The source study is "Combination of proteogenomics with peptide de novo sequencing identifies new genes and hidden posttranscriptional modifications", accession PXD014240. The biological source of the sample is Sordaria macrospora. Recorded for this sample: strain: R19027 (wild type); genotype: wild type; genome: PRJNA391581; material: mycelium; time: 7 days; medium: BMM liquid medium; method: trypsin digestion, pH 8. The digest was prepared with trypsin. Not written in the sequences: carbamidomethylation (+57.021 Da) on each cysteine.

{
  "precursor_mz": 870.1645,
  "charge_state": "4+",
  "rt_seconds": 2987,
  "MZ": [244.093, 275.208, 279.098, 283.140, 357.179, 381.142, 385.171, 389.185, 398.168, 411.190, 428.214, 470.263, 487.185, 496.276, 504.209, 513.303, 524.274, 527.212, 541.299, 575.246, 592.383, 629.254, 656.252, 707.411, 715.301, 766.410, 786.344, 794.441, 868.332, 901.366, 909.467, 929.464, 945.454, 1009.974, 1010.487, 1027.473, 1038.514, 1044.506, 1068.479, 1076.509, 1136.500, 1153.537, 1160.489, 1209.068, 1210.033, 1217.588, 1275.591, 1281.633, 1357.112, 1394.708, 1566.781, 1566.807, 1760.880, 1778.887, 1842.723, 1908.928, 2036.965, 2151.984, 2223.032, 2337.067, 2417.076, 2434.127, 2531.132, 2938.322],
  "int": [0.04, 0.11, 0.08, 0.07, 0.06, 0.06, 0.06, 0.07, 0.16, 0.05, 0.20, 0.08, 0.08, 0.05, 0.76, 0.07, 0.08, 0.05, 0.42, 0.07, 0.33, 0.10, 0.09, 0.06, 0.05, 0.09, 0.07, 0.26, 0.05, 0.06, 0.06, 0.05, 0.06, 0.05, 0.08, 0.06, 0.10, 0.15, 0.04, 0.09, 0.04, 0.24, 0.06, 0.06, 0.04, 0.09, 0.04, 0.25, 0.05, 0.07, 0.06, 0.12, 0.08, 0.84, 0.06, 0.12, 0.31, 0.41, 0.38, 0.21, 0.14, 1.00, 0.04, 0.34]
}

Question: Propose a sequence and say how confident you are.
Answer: {"IIENAPQYDPNADEEPDTAIKDEDSN(deam)GFIKK": "firm"}

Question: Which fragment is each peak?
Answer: 244.093 is internal EN; 275.208 is y2; 279.098 is internal YD; 283.140 is internal NAP; 357.179 is internal IEN; 385.171 is internal PDTA; 389.185 is internal PQY; 398.168 is internal DPNA; 428.214 is internal IENA; 470.263 is b4; 504.209 is internal PQYD; 513.303 is a5; 524.274 is b5-17; 527.212 is internal PNADE; 541.299 is b5; 592.383 is y5; 656.252 is internal PNADEE; 707.411 is y6; 715.301 is internal PQYDPN; 766.410 is b7; 794.441 is y7; 909.467 is y8; 929.464 is b8; 945.454 is y17-18^2; 1009.974 is y18-18^2; 1010.487 is y18-17^2; 1027.473 is b9-17; 1038.514 is y9; 1044.506 is b9; 1076.509 is y19^2; 1136.500 is y10-17; 1153.537 is y10; 1209.068 is y22-17^2; 1281.633 is y11; 1394.708 is y12; 1566.807 is y14; 1760.880 is y16-18; 1778.887 is y16; 2036.965 is y18; 2151.984 is y19; 2223.032 is y20; 2337.067 is y21; 2417.076 is y22-17; 2434.127 is y22; 2531.132 is y23-18